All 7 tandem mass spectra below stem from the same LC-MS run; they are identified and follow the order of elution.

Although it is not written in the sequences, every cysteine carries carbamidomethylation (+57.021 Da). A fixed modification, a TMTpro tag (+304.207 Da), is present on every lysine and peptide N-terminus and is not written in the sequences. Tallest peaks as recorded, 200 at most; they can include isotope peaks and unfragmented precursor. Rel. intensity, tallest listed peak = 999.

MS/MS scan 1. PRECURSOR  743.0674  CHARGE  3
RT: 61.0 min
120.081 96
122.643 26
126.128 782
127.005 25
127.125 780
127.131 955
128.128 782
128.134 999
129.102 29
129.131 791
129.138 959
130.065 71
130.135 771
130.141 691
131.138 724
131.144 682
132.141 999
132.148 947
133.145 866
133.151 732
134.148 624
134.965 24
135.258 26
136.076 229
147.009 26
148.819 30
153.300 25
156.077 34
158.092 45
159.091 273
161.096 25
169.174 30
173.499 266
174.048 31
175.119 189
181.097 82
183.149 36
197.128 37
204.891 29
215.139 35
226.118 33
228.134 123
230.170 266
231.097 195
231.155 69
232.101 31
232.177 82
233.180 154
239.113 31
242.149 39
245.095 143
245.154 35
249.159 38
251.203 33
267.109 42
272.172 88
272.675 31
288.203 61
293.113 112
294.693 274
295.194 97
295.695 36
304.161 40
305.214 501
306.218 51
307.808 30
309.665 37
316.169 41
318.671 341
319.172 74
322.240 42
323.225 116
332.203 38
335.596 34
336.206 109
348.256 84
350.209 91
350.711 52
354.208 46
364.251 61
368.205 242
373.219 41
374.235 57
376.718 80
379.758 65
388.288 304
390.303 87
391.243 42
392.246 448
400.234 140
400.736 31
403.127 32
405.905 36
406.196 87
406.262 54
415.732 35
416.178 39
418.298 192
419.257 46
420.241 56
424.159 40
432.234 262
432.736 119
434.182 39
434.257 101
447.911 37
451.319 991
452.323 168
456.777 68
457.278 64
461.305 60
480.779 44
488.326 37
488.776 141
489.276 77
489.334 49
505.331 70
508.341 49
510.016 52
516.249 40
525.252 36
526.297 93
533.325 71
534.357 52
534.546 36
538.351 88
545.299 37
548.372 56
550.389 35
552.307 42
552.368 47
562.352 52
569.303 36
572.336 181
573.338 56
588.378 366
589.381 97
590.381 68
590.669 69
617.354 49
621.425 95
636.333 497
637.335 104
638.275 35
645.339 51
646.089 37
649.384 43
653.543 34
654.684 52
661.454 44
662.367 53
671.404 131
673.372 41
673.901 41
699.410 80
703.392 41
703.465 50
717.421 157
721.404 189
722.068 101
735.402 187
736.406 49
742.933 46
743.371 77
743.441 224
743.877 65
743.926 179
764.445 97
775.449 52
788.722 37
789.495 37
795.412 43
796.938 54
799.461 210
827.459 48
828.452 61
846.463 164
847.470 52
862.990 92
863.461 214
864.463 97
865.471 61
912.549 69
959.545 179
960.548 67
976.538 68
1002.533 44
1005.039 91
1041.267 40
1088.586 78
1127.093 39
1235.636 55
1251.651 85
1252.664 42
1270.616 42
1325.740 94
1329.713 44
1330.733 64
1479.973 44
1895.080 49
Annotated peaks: y1 (451.319); y2 (588.378); y2(2+) (294.693); y3 (717.421); y4 (846.463); y5 (959.545); y6 (1088.586); y7 (1251.651); b1 (392.246); b3 (636.333); b4 (735.402); b5 (863.461); b6 (976.538); y3-H2O (699.410); y3-H2O(2+) (350.209); y4-H2O (828.452); b3-CH4SO (572.336); b4-CH4SO (671.404); b5-CH4SO (799.461); b6-CH4SO (912.549); a1 (364.251); a2 (461.305); internal IYE (406.196); immonium Y (136.076); whole tag (305.214); tag reporter (126.128); tag reporter (127.125); tag reporter (127.131); tag reporter (128.128); tag reporter (128.134); tag reporter (129.131); tag reporter (129.138); tag reporter (130.135); tag reporter (130.141); tag reporter (131.138); tag reporter (131.144); tag reporter (132.141); tag reporter (132.148); tag reporter (133.145); tag reporter (133.151); tag reporter (134.148); y2(2+) isotope (295.194); y2(2+) 2nd isotope (295.695); whole tag isotope (306.218); y3-H2O(2+) isotope (350.711); y1 isotope (452.323); b3-CH4SO isotope (573.338); y2 isotope (589.381); y2 2nd isotope (590.381); b3 isotope (637.335); b4 isotope (736.406); y4 isotope (847.470); b5 isotope (864.463); b5 2nd isotope (865.471); y5 isotope (960.548); y7 isotope (1252.664)
Candidate peptides:
* SPM(ox)VQIYELEEHK (firm, 99%)
Matched intensity: 65%

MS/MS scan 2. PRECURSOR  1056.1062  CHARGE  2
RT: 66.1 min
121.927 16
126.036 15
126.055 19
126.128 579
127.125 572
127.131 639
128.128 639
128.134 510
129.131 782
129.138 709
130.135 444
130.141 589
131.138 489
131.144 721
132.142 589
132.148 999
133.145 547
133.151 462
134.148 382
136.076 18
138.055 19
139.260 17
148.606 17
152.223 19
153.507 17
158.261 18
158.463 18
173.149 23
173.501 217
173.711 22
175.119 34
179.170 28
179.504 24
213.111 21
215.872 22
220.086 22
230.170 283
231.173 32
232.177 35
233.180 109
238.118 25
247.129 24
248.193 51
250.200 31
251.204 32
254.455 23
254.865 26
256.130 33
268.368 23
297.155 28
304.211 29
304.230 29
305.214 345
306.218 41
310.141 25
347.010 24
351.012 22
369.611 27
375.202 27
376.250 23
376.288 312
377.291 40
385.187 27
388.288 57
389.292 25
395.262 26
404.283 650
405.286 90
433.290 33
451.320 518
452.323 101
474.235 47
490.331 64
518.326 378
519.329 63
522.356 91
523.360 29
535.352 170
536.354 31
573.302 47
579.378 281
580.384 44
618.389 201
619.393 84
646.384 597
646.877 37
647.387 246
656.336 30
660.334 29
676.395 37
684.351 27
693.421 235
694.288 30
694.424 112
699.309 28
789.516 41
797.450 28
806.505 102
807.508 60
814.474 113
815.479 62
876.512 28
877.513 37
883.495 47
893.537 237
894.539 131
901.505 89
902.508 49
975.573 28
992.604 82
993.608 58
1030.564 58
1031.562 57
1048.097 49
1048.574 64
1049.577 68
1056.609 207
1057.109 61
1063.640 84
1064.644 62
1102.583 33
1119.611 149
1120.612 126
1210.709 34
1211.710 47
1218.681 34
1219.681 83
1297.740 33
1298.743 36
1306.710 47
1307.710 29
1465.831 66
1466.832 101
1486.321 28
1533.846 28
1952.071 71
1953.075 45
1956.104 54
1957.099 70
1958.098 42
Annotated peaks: y1 (451.320); y2 (522.356); y3 (579.378); y4 (693.421); y5 (806.505); y6 (893.537); y7 (992.604); y8 (1063.640); y9 (1210.709); y10 (1297.740); y12 (1465.831); y13(2+) (797.450); b1 (404.283); b2 (518.326); b3 (646.384); b5 (814.474); b6 (901.505); b7 (1048.574); b8 (1119.611); b9 (1218.681); y4-NH3 (676.395); y6-NH3 (876.512); y7-NH3 (975.573); b6-H2O (883.495); b7-H2O (1030.564); b8-NH3 (1102.583); a1 (376.288); a2 (490.331); a3 (618.389); internal PAS-H2O (238.118); internal PAS (256.130); internal QPA (297.155); internal PASFA (474.235); internal PASFAV (573.302); whole tag (305.214); tag reporter (126.128); tag reporter (127.125); tag reporter (127.131); tag reporter (128.128); tag reporter (128.134); tag reporter (129.131); tag reporter (129.138); tag reporter (130.135); tag reporter (130.141); tag reporter (131.138); tag reporter (131.144); tag reporter (132.142); tag reporter (132.148); tag reporter (133.145); tag reporter (133.151); tag reporter (134.148); whole tag isotope (306.218); a1 isotope (377.291); b1 isotope (405.286); y1 isotope (452.323); b2 isotope (519.329); y2 isotope (523.360); y3 isotope (580.384); a3 isotope (619.393); b3 isotope (647.387); y4 isotope (694.424); y5 isotope (807.508); b5 isotope (815.479); y6 isotope (894.539); b6 isotope (902.508); y7 isotope (993.608); b7-H2O isotope (1031.562); b7 isotope (1049.577); y8 isotope (1064.644); b8 isotope (1120.612); y9 isotope (1211.710); y10 isotope (1298.743); y12 isotope (1466.832)
Candidate peptides:
* VNQPASFAVSLNGAK (firm, 99%)
Matched intensity: 85%

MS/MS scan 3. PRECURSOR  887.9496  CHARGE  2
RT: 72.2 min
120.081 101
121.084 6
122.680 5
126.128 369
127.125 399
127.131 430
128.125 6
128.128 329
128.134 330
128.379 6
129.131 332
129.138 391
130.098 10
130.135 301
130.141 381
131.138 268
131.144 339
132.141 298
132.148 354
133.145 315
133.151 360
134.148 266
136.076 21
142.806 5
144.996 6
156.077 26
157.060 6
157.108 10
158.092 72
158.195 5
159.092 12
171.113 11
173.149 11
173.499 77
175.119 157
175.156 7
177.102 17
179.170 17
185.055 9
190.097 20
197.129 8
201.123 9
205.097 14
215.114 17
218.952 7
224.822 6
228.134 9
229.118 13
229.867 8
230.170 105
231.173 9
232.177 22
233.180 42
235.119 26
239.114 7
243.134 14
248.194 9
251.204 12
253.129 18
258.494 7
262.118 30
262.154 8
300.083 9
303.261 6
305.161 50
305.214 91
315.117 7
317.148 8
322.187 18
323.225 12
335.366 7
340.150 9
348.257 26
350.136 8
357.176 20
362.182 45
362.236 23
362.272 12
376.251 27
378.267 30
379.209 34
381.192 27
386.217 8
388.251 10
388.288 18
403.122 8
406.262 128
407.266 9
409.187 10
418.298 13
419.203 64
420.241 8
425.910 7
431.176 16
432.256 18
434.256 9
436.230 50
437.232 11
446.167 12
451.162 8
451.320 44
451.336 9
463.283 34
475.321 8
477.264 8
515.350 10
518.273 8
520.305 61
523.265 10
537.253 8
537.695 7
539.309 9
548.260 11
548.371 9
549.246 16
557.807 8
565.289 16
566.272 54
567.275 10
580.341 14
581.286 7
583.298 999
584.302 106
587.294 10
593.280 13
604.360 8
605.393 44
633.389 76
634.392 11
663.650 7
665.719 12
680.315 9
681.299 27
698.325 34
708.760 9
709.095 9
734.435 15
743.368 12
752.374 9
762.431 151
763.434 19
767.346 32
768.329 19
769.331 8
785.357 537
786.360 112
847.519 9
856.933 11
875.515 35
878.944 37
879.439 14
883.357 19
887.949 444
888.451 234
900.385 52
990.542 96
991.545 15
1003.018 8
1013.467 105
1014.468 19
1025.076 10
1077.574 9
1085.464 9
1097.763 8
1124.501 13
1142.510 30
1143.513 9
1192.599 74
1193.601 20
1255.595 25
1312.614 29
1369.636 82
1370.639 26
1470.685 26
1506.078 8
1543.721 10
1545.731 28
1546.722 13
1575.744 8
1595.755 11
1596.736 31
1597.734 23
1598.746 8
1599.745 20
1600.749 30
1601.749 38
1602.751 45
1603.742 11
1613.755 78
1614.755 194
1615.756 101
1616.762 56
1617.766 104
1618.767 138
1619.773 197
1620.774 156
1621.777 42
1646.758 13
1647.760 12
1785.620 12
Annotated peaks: y1 (175.119); y2 (322.187); y3 (379.209); y4 (436.230); y5 (583.298); y6 (698.325); y7 (785.357); y8 (900.385); y9 (1013.467); y10 (1142.510); y11 (1255.595); y12 (1312.614); y13 (1369.636); b1 (406.262); b2 (463.283); b3 (520.305); b4 (633.389); b5 (762.431); b6 (875.515); b7 (990.542); b8 (1077.574); b9 (1192.599); y1-H2O (157.108); y1-NH3 (158.092); y2-NH3 (305.161); y3-NH3 (362.182); y4-NH3 (419.203); y5-NH3 (566.272); y6-H2O (680.315); y6-NH3 (681.299); y7-H2O (767.346); y7-NH3 (768.329); y8-NH3 (883.357); y10-H2O (1124.501); a1 (378.267); a4 (605.393); a5 (734.435); a6 (847.519); prec-H2O(2+) (878.944); prec(2+) (887.949); internal GL (171.113); internal FG-CO (177.102); internal ID-CO (201.123); internal FG (205.097); internal GGL (228.134); internal ID (229.118); internal LE (243.134); internal FGG (262.118); internal SDF (350.136); internal GGLE (357.176); internal FGGF (409.187); internal IDSD (431.176); immonium F (120.081); whole tag (305.214); tag reporter (126.128); tag reporter (127.125); tag reporter (127.131); tag reporter (128.125); tag reporter (128.128); tag reporter (128.134); tag reporter (129.131); tag reporter (129.138); tag reporter (130.135); tag reporter (130.141); tag reporter (131.138); tag reporter (131.144); tag reporter (132.141); tag reporter (132.148); tag reporter (133.145); tag reporter (133.151); tag reporter (134.148); immonium F isotope (121.084); b1 isotope (407.266); y4 isotope (437.232); y5-NH3 isotope (567.275); y5 isotope (584.302); b4 isotope (634.392); b5 isotope (763.434); y7-NH3 isotope (769.331); y7 isotope (786.360); prec-H2O(2+) isotope (879.439); prec(2+) isotope (888.451); b7 isotope (991.545); y9 isotope (1014.468); y10 isotope (1143.513); b9 isotope (1193.601); y13 isotope (1370.639)
Candidate peptides:
* TGGLEIDSDFGGFR (firm, 99%)
Matched intensity: 80%

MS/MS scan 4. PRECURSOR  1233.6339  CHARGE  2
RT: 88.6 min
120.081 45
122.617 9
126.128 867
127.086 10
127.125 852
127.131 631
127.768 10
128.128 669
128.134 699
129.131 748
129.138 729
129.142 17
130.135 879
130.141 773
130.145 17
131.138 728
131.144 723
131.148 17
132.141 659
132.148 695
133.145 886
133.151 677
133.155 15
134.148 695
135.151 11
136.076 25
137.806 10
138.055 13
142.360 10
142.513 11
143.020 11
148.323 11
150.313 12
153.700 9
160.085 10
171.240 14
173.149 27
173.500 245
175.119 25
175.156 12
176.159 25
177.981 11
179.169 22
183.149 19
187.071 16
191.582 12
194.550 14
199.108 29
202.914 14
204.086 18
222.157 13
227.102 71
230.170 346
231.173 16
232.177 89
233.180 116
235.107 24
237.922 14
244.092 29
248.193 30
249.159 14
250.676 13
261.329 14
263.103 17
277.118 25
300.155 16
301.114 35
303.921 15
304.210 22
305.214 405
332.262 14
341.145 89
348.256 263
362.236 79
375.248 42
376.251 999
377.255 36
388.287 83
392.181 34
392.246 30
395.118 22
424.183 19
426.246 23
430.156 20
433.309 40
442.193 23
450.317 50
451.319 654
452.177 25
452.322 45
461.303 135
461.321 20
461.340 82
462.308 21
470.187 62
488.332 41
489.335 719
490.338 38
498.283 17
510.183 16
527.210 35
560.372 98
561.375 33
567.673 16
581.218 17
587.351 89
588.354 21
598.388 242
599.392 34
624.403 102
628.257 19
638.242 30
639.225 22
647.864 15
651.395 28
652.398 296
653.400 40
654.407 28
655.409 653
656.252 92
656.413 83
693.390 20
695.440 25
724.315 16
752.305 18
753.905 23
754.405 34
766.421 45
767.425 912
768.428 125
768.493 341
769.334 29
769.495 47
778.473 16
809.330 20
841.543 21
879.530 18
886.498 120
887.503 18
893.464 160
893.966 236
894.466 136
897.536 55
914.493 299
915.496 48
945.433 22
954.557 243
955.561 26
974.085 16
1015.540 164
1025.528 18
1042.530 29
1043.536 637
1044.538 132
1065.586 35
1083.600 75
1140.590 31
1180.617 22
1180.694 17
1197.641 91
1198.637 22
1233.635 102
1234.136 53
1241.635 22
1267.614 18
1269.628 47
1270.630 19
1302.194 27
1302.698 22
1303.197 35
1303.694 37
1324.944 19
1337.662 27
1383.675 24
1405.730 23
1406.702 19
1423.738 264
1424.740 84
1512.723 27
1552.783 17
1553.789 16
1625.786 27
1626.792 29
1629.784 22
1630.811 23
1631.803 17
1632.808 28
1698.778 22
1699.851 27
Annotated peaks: y1 (451.319); y2 (598.388); y3 (655.409); y4 (768.493); y5 (897.536); y6 (954.557); y7 (1083.600); y8 (1197.641); y10 (1423.738); y11 (1552.783); y12 (1699.851); b1 (376.251); b2 (489.335); b3 (652.398); b4 (767.425); b5 (914.493); b6 (1043.536); b7 (1140.590); b8 (1269.628); b9 (1383.675); b10 (1512.723); b12 (1698.778); y1-H2O (433.309); y5-H2O (879.530); y7-H2O (1065.586); y8-NH3 (1180.617); y10-H2O (1405.730); y10-NH3 (1406.702); b6-H2O (1025.528); a1 (348.256); a2 (461.340); a3 (624.403); a5 (886.498); a6 (1015.540); a8 (1241.635); prec(2+) (1233.635); internal EG (187.071); internal EP-CO (199.108); internal EP (227.102); internal DF-CO (235.107); internal EN (244.092); internal DF (263.103); internal FE (277.118); internal GEL (300.155); internal NEG (301.114); internal PEN (341.145); internal LYD (392.181); internal ENEG (430.156); internal EPEN (470.187); internal PENEG (527.210); internal PENEGE (656.252); immonium F (120.081); immonium Y (136.076); whole tag (305.214); tag reporter (126.128); tag reporter (127.125); tag reporter (127.131); tag reporter (128.128); tag reporter (128.134); tag reporter (129.131); tag reporter (129.138); tag reporter (129.142); tag reporter (130.135); tag reporter (130.141); tag reporter (130.145); tag reporter (131.138); tag reporter (131.144); tag reporter (131.148); tag reporter (132.141); tag reporter (132.148); tag reporter (133.145); tag reporter (133.151); tag reporter (133.155); tag reporter (134.148); tag reporter (135.151); b1 isotope (377.255); y1 isotope (452.322); b2 isotope (490.338); y2 isotope (599.392); b3 isotope (653.400); b3 2nd isotope (654.407); y3 isotope (656.413); b4 isotope (768.428); y4 isotope (769.495); a5 isotope (887.503); b5 isotope (915.496); y6 isotope (955.561); b6 isotope (1044.538); y8 isotope (1198.637); prec(2+) isotope (1234.136); b8 isotope (1270.630); y10 isotope (1424.740); y11 isotope (1553.789)
Candidate peptides:
* ALYDFEPENEGELGFK (firm, 99%)
Matched intensity: 86%

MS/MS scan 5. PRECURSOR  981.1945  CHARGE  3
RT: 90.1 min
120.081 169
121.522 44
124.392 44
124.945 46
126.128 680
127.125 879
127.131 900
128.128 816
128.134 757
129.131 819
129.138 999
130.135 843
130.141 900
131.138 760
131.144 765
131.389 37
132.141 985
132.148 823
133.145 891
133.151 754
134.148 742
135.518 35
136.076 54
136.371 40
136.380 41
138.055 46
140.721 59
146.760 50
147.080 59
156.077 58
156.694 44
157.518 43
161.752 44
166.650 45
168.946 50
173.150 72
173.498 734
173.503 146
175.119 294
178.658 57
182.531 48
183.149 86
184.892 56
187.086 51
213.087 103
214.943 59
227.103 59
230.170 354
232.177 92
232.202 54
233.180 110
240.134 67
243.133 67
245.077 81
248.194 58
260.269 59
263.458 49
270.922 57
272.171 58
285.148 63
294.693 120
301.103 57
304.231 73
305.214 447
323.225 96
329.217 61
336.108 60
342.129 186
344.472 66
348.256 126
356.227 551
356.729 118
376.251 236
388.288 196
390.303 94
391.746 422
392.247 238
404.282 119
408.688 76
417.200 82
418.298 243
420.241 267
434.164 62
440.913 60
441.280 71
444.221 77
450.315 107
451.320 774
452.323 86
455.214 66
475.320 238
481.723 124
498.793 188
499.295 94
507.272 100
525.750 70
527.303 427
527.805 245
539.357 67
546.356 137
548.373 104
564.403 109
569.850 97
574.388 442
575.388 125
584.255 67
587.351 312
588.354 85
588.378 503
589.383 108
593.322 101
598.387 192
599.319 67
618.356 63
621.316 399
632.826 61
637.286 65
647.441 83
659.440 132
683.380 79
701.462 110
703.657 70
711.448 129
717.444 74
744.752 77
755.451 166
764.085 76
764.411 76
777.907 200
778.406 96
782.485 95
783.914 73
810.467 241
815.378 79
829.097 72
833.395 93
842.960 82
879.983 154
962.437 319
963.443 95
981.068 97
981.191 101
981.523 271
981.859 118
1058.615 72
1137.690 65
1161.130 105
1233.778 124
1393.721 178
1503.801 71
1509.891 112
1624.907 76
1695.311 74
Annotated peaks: y1 (175.119); y5 (587.351); y8 (1233.778); y10 (1509.891); y10(2+) (755.451); y11 (1624.907); y17(2+) (1161.130); b1 (420.241); b2 (507.272); b3 (621.316); b5 (833.395); b6 (962.437); b5-H2O (815.378); a3 (593.322); prec(3+) (981.191); immonium F (120.081); whole tag (305.214); tag reporter (126.128); tag reporter (127.125); tag reporter (127.131); tag reporter (128.128); tag reporter (128.134); tag reporter (129.131); tag reporter (129.138); tag reporter (130.135); tag reporter (130.141); tag reporter (131.138); tag reporter (131.144); tag reporter (132.141); tag reporter (132.148); tag reporter (133.145); tag reporter (133.151); tag reporter (134.148); y5 isotope (588.354); b6 isotope (963.443); prec(3+) isotope (981.523); prec(3+) 2nd isotope (981.859)
Candidate peptides:
* DSNPDEIEIDFETLKPTTLR (firm, 99%)
Matched intensity: 55%

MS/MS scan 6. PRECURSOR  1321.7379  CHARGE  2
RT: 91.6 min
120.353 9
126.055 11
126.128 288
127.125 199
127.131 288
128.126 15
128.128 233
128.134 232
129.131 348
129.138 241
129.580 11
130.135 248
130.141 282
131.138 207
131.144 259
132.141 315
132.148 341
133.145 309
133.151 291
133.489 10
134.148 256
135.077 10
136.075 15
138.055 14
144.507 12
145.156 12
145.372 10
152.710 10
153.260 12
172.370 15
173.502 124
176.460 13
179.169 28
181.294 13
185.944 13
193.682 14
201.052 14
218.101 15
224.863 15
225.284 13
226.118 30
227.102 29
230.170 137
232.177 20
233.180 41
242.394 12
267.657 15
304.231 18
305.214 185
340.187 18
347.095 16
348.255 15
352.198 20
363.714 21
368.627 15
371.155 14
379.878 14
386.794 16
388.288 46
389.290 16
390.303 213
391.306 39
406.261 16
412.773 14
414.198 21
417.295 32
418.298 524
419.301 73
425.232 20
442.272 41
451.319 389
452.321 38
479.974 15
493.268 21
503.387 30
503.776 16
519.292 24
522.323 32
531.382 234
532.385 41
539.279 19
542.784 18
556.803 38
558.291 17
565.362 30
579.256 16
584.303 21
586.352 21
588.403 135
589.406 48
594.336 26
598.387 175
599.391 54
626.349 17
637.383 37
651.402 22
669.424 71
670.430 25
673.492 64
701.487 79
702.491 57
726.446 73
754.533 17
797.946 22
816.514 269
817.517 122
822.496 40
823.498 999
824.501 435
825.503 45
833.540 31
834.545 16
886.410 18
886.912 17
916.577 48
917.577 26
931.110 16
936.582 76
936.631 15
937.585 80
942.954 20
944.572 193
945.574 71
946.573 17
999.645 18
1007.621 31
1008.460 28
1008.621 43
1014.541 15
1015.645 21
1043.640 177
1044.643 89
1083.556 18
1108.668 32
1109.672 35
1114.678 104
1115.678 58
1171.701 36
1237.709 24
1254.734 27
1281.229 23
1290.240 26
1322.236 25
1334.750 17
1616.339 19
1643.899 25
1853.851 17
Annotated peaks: y1 (451.319); y2 (598.387); y3 (669.424); y4 (726.446); y5 (823.498); y6 (936.582); y7 (1007.621); y8 (1108.668); y9 (1237.709); b1 (418.298); b2 (531.382); b3 (588.403); b4 (701.487); b5 (816.514); b6 (944.572); b7 (1043.640); b8 (1114.678); b9 (1171.701); b10-CH4SO (1254.734); a1 (390.303); a2 (503.387); a4 (673.492); a6 (916.577); a7 (1015.645); internal PGA (226.118); internal GLDQ (414.198); whole tag (305.214); tag reporter (126.128); tag reporter (127.125); tag reporter (127.131); tag reporter (128.126); tag reporter (128.128); tag reporter (128.134); tag reporter (129.131); tag reporter (129.138); tag reporter (130.135); tag reporter (130.141); tag reporter (131.138); tag reporter (131.144); tag reporter (132.141); tag reporter (132.148); tag reporter (133.145); tag reporter (133.151); tag reporter (134.148); a1 isotope (391.306); b1 isotope (419.301); y1 isotope (452.321); b2 isotope (532.385); b3 isotope (589.406); y2 isotope (599.391); y3 isotope (670.430); b4 isotope (702.491); b5 isotope (817.517); y5 isotope (824.501); y5 2nd isotope (825.503); a6 isotope (917.577); y6 isotope (937.585); b6 isotope (945.574); b6 2nd isotope (946.573); b7 isotope (1044.643); y8 isotope (1109.672); b8 isotope (1115.678)
Candidate peptides:
* IIGLDQVAGM(ox)SETALPGAFK (firm, 99%)
Matched intensity: 84%

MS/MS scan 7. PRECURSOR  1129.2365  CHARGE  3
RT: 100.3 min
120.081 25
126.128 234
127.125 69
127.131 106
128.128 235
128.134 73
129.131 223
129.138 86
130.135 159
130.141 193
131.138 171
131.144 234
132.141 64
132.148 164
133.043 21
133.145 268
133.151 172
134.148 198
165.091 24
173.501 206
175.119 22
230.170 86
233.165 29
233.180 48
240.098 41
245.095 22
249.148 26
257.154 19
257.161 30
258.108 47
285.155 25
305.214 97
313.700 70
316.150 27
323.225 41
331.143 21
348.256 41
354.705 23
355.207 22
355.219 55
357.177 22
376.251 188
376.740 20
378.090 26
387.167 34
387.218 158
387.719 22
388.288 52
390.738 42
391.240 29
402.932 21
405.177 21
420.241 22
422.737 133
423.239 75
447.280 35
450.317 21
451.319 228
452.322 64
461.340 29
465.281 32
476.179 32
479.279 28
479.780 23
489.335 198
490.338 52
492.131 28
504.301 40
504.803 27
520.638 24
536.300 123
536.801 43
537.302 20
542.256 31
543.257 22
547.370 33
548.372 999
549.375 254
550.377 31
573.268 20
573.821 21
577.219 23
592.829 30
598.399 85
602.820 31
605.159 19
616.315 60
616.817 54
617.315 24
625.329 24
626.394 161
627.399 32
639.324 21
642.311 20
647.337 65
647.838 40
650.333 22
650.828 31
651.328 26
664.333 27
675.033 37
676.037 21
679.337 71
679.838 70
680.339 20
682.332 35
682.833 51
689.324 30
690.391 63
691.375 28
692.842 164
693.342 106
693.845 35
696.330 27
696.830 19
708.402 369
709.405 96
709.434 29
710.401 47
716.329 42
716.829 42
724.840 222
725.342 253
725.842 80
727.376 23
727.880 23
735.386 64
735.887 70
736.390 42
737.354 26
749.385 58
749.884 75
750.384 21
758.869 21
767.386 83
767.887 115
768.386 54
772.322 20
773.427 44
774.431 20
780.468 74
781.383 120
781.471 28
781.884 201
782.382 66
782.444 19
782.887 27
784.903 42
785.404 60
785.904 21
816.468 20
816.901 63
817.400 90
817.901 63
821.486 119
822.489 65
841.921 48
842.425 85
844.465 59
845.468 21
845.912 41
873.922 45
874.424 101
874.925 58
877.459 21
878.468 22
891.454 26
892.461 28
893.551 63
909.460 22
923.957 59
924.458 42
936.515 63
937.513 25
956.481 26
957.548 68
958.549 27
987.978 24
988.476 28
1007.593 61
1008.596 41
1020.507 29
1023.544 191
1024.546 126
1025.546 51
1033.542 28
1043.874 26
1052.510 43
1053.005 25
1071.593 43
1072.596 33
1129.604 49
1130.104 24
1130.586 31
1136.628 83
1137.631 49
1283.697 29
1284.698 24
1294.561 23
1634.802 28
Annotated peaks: y1 (451.319); y2 (548.372); y3 (708.402); y3(2+) (354.705); y4 (821.486); y5 (936.515); y6 (1023.544); y7 (1136.628); y8 (1283.697); y13(2+) (877.459); b1 (376.251); b2 (489.335); b3 (626.394); b3(2+) (313.700); b4 (773.427); b4(2+) (387.218); b5 (844.465); b5(2+) (422.737); b6 (957.548); b6(2+) (479.279); b7 (1071.593); b7(2+) (536.300); b8(2+) (616.315); b9(2+) (696.330); b10(2+) (724.840); b11(2+) (781.383); b12(2+) (816.901); b14(2+) (873.922); b16(2+) (987.978); y3-H2O (690.391); y3-NH3 (691.375); b4-CH4SO (709.434); b5-CH4SO (780.468); b6-CH4SO (893.551); b7-CH4SO (1007.593); b10-NH3(2+) (716.329); a1 (348.256); a2 (461.340); a3 (598.399); a5 (816.468); internal EQ-H2O (240.098); internal EQ (258.108); internal AGGV (285.155); internal ISD (316.150); internal CGI (331.143); internal VEQ (357.177); internal CCG (378.090); internal EQF-H2O (387.167); internal EQF (405.177); internal SDIC (476.179); internal NCCG (492.131); immonium F (120.081); immonium C(cam) (133.043); whole tag (305.214); tag reporter (126.128); tag reporter (127.125); tag reporter (127.131); tag reporter (128.128); tag reporter (128.134); tag reporter (129.131); tag reporter (129.138); tag reporter (130.135); tag reporter (130.141); tag reporter (131.138); tag reporter (131.144); tag reporter (132.141); tag reporter (132.148); tag reporter (133.145); tag reporter (133.151); tag reporter (134.148); b4(2+) isotope (387.719); b5(2+) isotope (423.239); y1 isotope (452.322); b6(2+) isotope (479.780); b2 isotope (490.338); b7(2+) isotope (536.801); b7(2+) 2nd isotope (537.302); y2 isotope (549.375); y2 2nd isotope (550.377); b8(2+) isotope (616.817); b8(2+) 2nd isotope (617.315); b3 isotope (627.399); b9(2+) isotope (696.830); y3 isotope (709.405); b10-NH3(2+) isotope (716.829); b10(2+) isotope (725.342); b10(2+) 2nd isotope (725.842); b4 isotope (774.431); b5-CH4SO isotope (781.471); b11(2+) isotope (781.884); b11(2+) 2nd isotope (782.382); b11(2+) 3rd isotope (782.887); b12(2+) isotope (817.400); b12(2+) 2nd isotope (817.901); y4 isotope (822.489); b5 isotope (845.468); y5 isotope (937.513); b6 isotope (958.549); b16(2+) isotope (988.476); b7-CH4SO isotope (1008.596); y6 isotope (1024.546); y6 2nd isotope (1025.546); b7 isotope (1072.596); y7 isotope (1137.631); y8 isotope (1284.698)
Candidate peptides:
* AIHM(ox)ALNCCGIAGGVEQFISDICPK (firm, 99%)
Matched intensity: 72%

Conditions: Taxonomy: Rattus norvegicus. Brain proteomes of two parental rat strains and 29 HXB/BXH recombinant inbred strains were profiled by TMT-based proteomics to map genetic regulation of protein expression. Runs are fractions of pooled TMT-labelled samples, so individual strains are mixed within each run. Cleavage enzyme: trypsin. The mass spectrometer used was Orbitrap Fusion, with HCD as the fragmentation method.